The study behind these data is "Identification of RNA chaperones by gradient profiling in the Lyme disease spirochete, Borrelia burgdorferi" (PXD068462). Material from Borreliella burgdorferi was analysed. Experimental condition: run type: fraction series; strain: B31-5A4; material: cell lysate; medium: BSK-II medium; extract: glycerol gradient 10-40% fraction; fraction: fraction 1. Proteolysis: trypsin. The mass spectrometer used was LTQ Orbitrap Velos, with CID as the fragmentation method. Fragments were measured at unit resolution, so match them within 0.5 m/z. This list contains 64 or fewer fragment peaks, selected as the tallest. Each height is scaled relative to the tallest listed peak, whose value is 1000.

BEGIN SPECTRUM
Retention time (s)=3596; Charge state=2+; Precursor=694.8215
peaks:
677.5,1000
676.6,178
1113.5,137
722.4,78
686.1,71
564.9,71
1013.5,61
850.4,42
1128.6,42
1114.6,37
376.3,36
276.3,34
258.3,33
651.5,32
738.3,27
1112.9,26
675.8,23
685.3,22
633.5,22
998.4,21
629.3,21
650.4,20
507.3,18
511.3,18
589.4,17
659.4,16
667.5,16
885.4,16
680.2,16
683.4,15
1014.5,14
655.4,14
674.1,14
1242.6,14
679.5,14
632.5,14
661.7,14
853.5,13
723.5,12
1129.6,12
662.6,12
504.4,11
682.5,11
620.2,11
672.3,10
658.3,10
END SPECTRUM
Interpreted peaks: 258.3 = y2-H2O, 276.3 = y2, 376.3 = b3, 564.9 = y9²⁺, 629.3 = y10²⁺, 633.5 = y5-H2O, 651.5 = y5, 722.4 = y6, 723.5 = y6 M+1, 738.3 = b6, 850.4 = y7, 998.4 = b8, 1013.5 = y8, 1014.5 = y8 M+1, 1113.5 = b9, 1114.6 = b9 M+1, 1128.6 = y9, 1129.6 = y9 M+1
Peptide: MEDYKAFLDEK
Match confidence: high, 99%
Theoretical neutral mass: 1387.6330 Da; Precursor error: -3.3 ppm; Cleavages seen: 8 of 10; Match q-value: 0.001; Species: Borreliella burgdorferi; Stretches of unproven order: F7-L8, E10-K11